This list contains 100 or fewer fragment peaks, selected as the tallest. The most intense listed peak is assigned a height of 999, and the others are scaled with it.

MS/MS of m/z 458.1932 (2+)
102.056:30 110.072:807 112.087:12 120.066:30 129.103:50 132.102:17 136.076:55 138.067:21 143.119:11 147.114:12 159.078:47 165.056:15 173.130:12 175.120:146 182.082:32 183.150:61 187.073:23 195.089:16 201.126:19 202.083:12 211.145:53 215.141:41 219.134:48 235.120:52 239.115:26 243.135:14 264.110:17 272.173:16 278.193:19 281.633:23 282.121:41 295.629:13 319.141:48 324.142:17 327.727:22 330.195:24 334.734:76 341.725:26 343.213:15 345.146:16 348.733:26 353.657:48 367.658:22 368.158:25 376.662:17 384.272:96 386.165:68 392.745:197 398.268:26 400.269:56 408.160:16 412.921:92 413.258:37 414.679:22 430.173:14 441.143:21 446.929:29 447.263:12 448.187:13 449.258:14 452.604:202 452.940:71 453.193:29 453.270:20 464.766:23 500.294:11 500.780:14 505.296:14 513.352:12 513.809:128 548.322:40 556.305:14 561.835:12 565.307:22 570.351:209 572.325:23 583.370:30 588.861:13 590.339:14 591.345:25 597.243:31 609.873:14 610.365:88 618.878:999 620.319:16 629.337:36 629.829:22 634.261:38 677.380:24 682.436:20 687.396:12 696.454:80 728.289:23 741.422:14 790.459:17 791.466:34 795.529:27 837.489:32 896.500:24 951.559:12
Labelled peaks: y1 182.082, y2 319.141, y3 448.187, y4 634.261, y5 2+ 386.165, y6 2+ 414.679, b3 282.121, b5 597.243, b6 2+ 367.658, y3-H2O 430.173, b3-H2O 264.110, int. HWE 453.193, imm. E 102.056, imm. H 110.072, imm. Y 136.076
Suggested sequence: SGHWEHY (very likely, 85%); or something unlisted (long shot, 15%)
Mods: none
Mass error: +5.2 ppm
Bonds covered: 6 of 6
Observed mass: 914.372 Da
Peptide ends: one end was not made by the enzyme
Order not shown by the fragments: none

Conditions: The sample comes from Desulfofundulus sp. TPOSR. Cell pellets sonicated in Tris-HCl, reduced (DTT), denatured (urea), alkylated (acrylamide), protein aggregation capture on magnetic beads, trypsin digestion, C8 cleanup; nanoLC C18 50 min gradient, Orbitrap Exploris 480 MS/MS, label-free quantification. Sample conditions: strain: TPOSR (DSM 110707); genome: GCF_011393055.1; material: cells; treatment: methanol (20 mM) as electron donor; time: mid-exponential phase. Peptides were produced with trypsin as the protease. Fragmentation by HCD; spectra measured on Orbitrap Exploris 480.